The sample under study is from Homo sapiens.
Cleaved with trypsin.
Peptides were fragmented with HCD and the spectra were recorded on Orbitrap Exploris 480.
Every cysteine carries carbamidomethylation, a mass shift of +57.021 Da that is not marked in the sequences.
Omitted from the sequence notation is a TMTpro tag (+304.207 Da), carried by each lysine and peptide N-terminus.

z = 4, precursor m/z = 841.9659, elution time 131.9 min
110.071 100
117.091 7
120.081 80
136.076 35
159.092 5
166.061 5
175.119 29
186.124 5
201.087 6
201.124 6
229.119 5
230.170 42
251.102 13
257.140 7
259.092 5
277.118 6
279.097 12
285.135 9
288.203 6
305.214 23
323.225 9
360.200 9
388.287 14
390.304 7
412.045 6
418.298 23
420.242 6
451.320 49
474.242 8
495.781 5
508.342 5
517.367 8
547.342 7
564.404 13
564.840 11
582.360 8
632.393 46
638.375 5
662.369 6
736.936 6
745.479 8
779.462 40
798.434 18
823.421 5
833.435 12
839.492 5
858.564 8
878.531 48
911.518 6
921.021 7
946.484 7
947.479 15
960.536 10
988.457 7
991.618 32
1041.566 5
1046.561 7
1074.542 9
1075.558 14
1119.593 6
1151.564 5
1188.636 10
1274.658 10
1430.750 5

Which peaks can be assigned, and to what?
  451.320 y1
  582.360 y2
  798.434 y4
  911.518 y5
  736.936 y7++
  418.298 b1
  517.367 b2
  632.393 b3
  779.462 b4
  878.531 b5
  991.618 b6
  564.840 b7++
  638.375 b8++
  390.304 a1
  201.124 internal-IS
  229.119 internal-ID
  257.140 internal-HF-CO
  259.092 internal-EE
  285.135 internal-HF
  110.071 Imm-H
  120.081 Imm-F
  305.214 whole tag

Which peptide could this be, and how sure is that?
LVDFVIHFMEEIDKEISEMK 0.99

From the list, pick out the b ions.
b1, b2, b3, b4, b5, b6, b7 and b8.